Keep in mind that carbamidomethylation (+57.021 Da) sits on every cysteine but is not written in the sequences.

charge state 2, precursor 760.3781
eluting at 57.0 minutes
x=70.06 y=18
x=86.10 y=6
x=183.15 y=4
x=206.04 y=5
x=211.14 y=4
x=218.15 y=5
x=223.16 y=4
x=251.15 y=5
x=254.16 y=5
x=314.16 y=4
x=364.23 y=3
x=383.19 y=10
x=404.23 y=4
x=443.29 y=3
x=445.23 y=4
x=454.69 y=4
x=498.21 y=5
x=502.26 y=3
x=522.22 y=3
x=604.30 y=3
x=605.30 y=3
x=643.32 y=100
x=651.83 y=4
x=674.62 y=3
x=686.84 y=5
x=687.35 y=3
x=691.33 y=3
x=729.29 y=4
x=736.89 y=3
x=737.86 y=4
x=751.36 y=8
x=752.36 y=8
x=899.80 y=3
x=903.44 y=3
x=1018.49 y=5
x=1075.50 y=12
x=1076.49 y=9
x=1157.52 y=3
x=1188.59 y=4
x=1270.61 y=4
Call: FSPLGDDAIAEQTR
How sure: confident, 99%
Mods: none
Calculated monoisotopic mass: 1518.7314 Da
Precursor mass error: +6.7 ppm
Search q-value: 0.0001
Order taken from the database: D7-I9, A10-E11, Q12-R14
Peak annotations:
ion	m/z
imm P	70.06
imm L/I	86.10
internal PL-CO	183.15
internal PL	211.14
b3-H2O	314.16
internal PLGD	383.19
y3	404.23
b5	502.26
y5	604.30
y12++	643.32
y13++	686.84
parent-H2O++	751.36
y8	903.44
y9	1018.49
y10	1075.50
y11	1188.59

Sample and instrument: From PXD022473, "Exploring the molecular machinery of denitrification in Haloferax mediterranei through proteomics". This sample is of Haloferax mediterranei ATCC 33500 origin. Conditions of this sample: strain: R-4 (ATCC 33500); material: membrane fraction (detergent micelles); genotype: wild type; treatment: anaerobic with 50 mM nitrate (denitrifying); time: 6 days anaerobic incubation; medium: 20% salt water with 0.5% yeast extract; extract: Triton X-100 solubilised membrane proteins; method: reversed-phase peptide LC, positive ESI QTOF, Auto MS/MS. Enzymatic digestion was performed using trypsin. Peptides were fragmented with CID.